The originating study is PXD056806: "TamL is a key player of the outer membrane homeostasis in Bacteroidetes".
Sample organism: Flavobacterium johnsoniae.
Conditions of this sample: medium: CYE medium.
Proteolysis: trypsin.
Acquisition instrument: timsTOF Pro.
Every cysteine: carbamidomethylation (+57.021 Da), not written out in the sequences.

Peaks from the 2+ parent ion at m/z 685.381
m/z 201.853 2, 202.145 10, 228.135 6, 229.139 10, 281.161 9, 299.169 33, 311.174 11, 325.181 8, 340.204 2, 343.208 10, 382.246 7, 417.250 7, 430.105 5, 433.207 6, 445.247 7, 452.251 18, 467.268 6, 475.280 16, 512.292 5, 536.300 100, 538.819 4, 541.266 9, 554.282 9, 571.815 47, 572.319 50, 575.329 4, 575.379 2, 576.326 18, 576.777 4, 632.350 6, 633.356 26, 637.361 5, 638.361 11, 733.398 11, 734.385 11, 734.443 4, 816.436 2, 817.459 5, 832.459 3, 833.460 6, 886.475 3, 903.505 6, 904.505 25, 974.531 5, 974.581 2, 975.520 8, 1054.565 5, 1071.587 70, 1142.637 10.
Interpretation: NIAPAAVTGTGKGGR, secure
PTMs: none
Theoretical neutral mass: 1368.7474 Da
Share of listed intensity explained: 62%
Bonds covered: 9 of 14
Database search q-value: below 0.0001
Source protein: Dihydrolipoyllysine-residue succinyltransferase component of 2-oxoglutarate dehydrogenase complex (SAMN05444388_101695, A0A1M5H4D8)
Organism: Flavobacterium johnsoniae
Marked peaks: 417.250 = y4, 575.329 = y6, 632.350 = y7, 733.398 = y8, 832.459 = y9, 903.505 = y10, 452.251 = y10(2+), 974.531 = y11, 1071.587 = y12, 536.300 = y12(2+), 1142.637 = y13, 571.815 = y13(2+), 228.135 = b2, 299.169 = b3, 467.268 = b5, 637.361 = b7, 886.475 = y10-17, 1054.565 = y12-17, 281.161 = b3-18, 572.319 = y13(2+)+i